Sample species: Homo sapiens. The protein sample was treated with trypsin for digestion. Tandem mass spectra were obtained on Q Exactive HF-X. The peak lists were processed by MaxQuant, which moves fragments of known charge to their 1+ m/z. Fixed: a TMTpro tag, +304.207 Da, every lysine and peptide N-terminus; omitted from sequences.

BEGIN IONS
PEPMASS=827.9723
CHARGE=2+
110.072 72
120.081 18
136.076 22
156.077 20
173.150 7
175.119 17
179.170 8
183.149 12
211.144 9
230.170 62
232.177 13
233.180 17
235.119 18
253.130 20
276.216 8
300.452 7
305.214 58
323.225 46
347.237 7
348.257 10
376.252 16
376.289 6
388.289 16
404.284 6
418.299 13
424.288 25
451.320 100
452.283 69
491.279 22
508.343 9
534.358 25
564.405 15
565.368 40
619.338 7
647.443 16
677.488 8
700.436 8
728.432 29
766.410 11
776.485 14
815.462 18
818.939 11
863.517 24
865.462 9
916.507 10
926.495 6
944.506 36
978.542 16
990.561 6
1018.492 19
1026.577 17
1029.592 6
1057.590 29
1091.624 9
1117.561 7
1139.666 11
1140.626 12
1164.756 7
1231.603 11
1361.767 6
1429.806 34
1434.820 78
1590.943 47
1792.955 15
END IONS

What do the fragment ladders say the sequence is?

A neutral mass of 1653.930 Da follows from the precursor at m/z 827.9723 with charge 2+.

Series: b; read from: N-terminus; start: a proton (1.007):
b1 452.283: +451.276 = F with the terminal +304.21
b2 565.368: +113.085 = L/I
b3 728.432: +163.064 = Y
b4 815.462: +87.030 = S
b5 944.506: +129.044 = E
b6 1057.590: +113.084 = L/I
Last b ion to whole peptide (MH+, less water): 579.34 = a mass that would fit K(+304.21) + M(+15.99)

Result: FLYSEL(579.34 Da), incomplete where a mass is shown. L = Leu or Ile.

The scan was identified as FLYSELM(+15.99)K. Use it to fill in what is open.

M(+15.99)K(+304.21) weighs 579.338, for the gap of 579.34.
Peptide mass: 1653.930 Da (calculated).

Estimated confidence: 0.99
Peak identities:
120.081,imm F
136.076,imm Y
305.214,tag ion
424.288,a1
451.320,y1
452.283,b1
534.358,y2-CH4SO
565.368,b2
647.443,y3-CH4SO
700.436,a3
728.432,b3
776.485,y4-CH4SO
815.462,b4
863.517,y5-CH4SO
916.507,a5
926.495,b5-H2O
944.506,b5
1026.577,y6-CH4SO
1029.592,a6
1057.590,b6
1139.666,y7-CH4SO
1140.626,b7-CH4SO